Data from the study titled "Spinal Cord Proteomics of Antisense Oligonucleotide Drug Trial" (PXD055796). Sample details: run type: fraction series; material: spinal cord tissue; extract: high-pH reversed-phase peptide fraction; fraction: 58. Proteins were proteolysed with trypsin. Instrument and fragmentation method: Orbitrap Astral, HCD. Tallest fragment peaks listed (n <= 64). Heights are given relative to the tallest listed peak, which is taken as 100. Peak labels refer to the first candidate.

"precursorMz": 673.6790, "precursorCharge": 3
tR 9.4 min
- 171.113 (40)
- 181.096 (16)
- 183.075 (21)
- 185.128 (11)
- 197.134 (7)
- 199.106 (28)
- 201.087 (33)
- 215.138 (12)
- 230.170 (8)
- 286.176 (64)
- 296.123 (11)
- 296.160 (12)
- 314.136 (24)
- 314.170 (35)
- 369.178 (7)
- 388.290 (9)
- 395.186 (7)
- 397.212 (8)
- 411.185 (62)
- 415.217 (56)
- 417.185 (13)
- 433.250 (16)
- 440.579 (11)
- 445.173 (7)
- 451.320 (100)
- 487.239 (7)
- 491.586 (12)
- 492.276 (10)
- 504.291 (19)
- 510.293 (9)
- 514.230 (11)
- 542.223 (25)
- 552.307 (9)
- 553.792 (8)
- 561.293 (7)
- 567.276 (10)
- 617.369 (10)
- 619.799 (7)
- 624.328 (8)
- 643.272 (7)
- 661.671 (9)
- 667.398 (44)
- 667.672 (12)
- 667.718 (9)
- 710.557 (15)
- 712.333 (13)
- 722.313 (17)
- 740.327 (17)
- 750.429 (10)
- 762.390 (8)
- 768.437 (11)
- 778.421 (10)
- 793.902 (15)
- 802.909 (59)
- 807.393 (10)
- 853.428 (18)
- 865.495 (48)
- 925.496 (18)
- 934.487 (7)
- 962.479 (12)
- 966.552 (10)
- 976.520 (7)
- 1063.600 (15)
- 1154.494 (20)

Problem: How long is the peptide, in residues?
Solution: Length: 16 residues.

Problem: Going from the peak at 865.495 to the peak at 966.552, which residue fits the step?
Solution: The gap amounts to 101.057; the matching residue is threonine (T) at residue mass 101.048.

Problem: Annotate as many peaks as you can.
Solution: internal-TP-CO at 171.113, internal-TP-H2O at 181.096, b2-H2O+ at 183.075, internal-AL at 185.128, internal-TP at 199.106, b2+ at 201.087, internal-LT at 215.138, a3+ at 286.176, internal-PTD-H2O at 296.123, b3-H2O+ at 296.160, internal-PTD at 314.136, b3+ at 314.170, b4-H2O+ at 397.212, internal-PPTD at 411.185, b4+ at 415.217, y5++ at 433.250, internal-PTDM at 445.173, y1+ at 451.320, internal-PPTDM at 542.223, internal-PTDMPT at 643.272, y3+ at 667.398, p-H2O+++ at 667.672, y4-H2O+ at 750.429, y4+ at 768.437, y12-H2O++ at 793.902, y12++ at 802.909, b8-H2O+ at 807.393, y13++ at 853.428, y5+ at 865.495, y6+ at 966.552, y7+ at 1063.600

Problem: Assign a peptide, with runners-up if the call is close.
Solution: [Acetyl]-SALTPPTDMPTPTTDK[TMTpro] (99%)

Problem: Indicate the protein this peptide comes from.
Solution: Protein RUFY3 (RUFY3, Q7L099), residues 2 to 17.

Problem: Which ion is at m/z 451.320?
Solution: The peak at m/z 451.320 belongs to y1+, i.e. the last residue (K), charge 1+.

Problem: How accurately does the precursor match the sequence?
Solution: Computed m/z 673.6807, giving -2.5 ppm error.